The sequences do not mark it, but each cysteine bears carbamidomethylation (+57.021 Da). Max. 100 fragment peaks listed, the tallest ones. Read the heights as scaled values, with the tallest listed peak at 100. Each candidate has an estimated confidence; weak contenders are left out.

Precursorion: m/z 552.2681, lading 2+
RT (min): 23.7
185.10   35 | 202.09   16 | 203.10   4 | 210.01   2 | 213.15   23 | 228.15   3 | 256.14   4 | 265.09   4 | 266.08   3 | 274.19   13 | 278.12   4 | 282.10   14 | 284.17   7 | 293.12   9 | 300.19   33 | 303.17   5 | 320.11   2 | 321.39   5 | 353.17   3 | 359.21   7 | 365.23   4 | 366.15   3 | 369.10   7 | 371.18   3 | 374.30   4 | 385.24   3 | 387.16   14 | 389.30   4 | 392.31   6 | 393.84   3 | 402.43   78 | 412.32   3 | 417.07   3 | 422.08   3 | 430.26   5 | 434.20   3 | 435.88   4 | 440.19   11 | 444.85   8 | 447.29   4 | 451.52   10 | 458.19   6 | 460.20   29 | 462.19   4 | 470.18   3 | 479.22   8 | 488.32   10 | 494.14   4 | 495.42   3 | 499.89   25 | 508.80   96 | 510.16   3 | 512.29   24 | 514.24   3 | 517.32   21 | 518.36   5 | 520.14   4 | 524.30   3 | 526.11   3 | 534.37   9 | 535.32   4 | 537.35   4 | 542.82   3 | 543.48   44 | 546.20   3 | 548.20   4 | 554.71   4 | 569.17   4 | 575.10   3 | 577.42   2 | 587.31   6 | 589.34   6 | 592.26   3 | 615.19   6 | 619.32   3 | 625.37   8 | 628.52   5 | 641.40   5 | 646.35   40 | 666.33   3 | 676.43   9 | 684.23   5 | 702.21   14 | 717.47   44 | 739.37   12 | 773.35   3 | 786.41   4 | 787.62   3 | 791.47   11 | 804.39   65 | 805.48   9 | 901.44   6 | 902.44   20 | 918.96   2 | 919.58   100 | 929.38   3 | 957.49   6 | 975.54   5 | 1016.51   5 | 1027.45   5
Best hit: SPDSAEDVRK
Posterior probability: 99%
Alternative assignments: none found
Elemental formula: C44H74N14O19
Calculated mass: 1102.5255 Da
Precursor error: -3.5 ppm
Intensity explained: 67%
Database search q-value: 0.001
Protein match: Alpha-2-HS-glycoprotein (AHSG, P12763)
Residues: 135-144
Species: Bos taurus
Observed mass: 1102.522 Da
Termini: one end was not made by the enzyme
Residues the ladder does not order: none
Assignments: 185.10: b2, 282.10: b3-H2O, 300.19: b3, 303.17: y2, 369.10: b4-H2O, 385.24: y3-NH3, 387.16: b4, 402.43: y3, 440.19: b5-H2O, 458.19: b5, 460.20: y8++, 499.89: y9-H2O++, 508.80: y9++, 517.32: y4, 518.36: y4 13C, 543.48: prec-H2O++, 569.17: b6-H2O, 587.31: b6, 646.35: y5, 684.23: b7-H2O, 702.21: b7, 717.47: y6, 786.41: y7-H2O, 804.39: y7, 805.48: y7 13C, 901.44: y8-H2O, 902.44: y8-NH3, 919.58: y8, 957.49: b9, 1016.51: y9

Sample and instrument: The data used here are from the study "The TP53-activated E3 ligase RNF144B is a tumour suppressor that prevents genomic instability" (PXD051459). The material is from Mus musculus. The sample: material: oncogene-expressing (E1A, HRas G12V) mouse embryonic fibroblasts; genotype: control shRNA (Renilla); medium: DMEM with 10% FBS. Digestion: trypsin. Recorded with HCD fragmentation (instrument: Orbitrap Eclipse). Expect fragment mass errors of up to 0.5 m/z.